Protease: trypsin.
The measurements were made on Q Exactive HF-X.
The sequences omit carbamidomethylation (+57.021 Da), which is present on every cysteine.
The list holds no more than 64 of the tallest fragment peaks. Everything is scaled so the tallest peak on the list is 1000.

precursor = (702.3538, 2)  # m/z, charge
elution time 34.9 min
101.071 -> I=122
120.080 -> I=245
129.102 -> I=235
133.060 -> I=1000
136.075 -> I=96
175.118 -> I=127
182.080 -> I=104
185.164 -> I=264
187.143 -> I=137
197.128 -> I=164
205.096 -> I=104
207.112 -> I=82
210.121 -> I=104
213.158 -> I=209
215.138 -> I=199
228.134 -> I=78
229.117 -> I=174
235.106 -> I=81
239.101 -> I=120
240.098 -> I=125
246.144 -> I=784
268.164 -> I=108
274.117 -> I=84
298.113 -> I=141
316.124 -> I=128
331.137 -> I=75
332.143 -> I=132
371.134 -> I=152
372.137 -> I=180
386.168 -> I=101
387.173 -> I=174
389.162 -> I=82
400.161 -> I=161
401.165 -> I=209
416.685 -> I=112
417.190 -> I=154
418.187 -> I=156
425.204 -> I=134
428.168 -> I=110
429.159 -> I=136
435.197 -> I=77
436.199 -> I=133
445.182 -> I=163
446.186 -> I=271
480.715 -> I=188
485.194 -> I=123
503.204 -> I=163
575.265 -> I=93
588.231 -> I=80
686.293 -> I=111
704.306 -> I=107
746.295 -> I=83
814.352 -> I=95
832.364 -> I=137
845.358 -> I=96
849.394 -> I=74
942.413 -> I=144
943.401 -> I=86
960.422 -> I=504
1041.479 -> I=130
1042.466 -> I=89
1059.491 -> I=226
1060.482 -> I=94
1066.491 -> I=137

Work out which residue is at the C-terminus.
Asparagine, N.

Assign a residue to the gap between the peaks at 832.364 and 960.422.
The gap equals 128.058 and corresponds to glutamine (Q), which has a residue mass of 128.059.

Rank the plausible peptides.
  LTASSDEQQVVIN 0.99

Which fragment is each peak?
Q immonium 101.071
y1 133.060
internal VI-CO 185.164
a2 187.143
b2-H2O 197.128
internal VI 213.158
b2 215.138
y2-H2O 228.134
y2-NH3 229.117
y2 246.144
b3-H2O 268.164
internal EQQ 386.168
b6 575.265
b7-H2O 686.293
b7 704.306
b8-H2O 814.352
b8 832.364
b9-H2O 942.413
b9-NH3 943.401
b9 960.422
b10-H2O 1041.479
b10-NH3 1042.466
b10 1059.491

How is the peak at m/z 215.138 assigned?
The peak at m/z 215.138 is assigned to b2, which represents the first 2 residues (LT), charge 1+.

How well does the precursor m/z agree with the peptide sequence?
The m/z calculates to 702.3543, so the error is -0.7 ppm.